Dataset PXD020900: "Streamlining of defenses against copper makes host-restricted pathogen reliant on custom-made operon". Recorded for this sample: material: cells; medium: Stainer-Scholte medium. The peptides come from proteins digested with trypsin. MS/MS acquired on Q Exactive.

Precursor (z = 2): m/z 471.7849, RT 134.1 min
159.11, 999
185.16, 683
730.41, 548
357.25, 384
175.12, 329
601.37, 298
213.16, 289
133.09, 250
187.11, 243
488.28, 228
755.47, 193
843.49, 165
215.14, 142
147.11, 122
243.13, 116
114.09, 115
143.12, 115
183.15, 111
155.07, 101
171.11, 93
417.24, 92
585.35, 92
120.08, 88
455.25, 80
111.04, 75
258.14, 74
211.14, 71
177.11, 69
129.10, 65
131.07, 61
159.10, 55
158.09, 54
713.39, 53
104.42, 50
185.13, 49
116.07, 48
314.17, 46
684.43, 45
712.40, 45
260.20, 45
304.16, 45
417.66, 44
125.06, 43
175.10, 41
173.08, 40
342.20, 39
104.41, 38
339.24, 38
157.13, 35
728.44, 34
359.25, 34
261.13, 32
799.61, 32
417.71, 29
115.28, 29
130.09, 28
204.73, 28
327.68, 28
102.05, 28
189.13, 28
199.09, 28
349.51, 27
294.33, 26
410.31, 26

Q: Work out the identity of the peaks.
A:
175.12 y1 +R
304.16 y2 +E
417.24 y3 +L
488.28 y4 +A
601.37 y5 +L
730.41 y6 +E
843.49 y7 +L
213.16 b2 +VL
342.20 b3 +E
158.09 y1-NH3
712.40 y6-H2O
185.16 a2
314.17 int. ELA
102.05 Imm-E

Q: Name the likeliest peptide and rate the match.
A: VLELALER, probability 0.99

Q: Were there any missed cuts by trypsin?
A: No missed cleavages.